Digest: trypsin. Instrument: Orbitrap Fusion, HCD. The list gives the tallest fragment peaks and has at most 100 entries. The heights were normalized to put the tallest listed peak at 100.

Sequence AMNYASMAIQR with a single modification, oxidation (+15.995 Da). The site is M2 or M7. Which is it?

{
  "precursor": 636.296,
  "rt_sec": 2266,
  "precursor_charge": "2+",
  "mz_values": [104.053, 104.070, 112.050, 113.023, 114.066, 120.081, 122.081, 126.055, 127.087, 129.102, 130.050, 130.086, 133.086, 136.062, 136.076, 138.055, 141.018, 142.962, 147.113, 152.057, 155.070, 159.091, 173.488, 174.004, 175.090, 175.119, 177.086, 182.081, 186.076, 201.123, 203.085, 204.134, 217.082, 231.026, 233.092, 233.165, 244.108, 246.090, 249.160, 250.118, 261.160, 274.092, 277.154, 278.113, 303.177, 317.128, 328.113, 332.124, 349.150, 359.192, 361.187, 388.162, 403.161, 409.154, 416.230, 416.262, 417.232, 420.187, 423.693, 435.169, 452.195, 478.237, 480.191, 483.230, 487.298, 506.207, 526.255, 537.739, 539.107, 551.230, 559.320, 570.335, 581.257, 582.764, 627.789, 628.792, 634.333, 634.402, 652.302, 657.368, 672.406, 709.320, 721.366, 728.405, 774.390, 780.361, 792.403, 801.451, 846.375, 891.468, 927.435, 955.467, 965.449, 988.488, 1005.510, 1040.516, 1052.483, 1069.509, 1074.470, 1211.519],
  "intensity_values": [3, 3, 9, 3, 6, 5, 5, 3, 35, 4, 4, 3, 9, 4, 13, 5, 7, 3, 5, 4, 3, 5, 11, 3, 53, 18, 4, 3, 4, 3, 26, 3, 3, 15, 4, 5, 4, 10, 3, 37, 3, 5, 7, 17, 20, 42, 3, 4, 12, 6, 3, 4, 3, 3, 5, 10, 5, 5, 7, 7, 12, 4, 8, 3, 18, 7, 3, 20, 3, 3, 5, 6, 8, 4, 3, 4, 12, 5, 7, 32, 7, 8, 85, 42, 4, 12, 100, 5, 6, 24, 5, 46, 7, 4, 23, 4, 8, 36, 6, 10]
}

The site turns out to be M7: AMNYASM(ox)AIQR. Checked against y6 at 721.366, y7 at 792.403 and y8 at 955.467: M7 fits, no fit for M2.

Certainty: high
Explained peaks: 175.119 -> y1, 303.177 -> y2, 416.262 -> y3, 487.298 -> y4, 634.333 -> y5, 721.366 -> y6, 361.187 -> y6^2+, 792.403 -> y7, 955.467 -> y8, 478.237 -> y8^2+, 1069.509 -> y9, 203.085 -> b2, 317.128 -> b3, 480.191 -> b4, 551.230 -> b5, 570.335 -> y5-CH4SO, 657.368 -> y6-CH4SO, 728.405 -> y7-CH4SO, 774.390 -> y7-H2O, 891.468 -> y8-CH4SO, 1005.510 -> y9-CH4SO, 1052.483 -> y9-NH3, 526.255 -> y9-H2O^2+, 175.090 -> a2, 452.195 -> a4, 627.789 -> prec-NH3^2+, 246.090 -> MN internal, 250.118 -> NY-CO internal, 278.113 -> NY internal, 349.150 -> NYA internal, 409.154 -> MNY internal, 104.053 -> immonium M, 136.076 -> immonium Y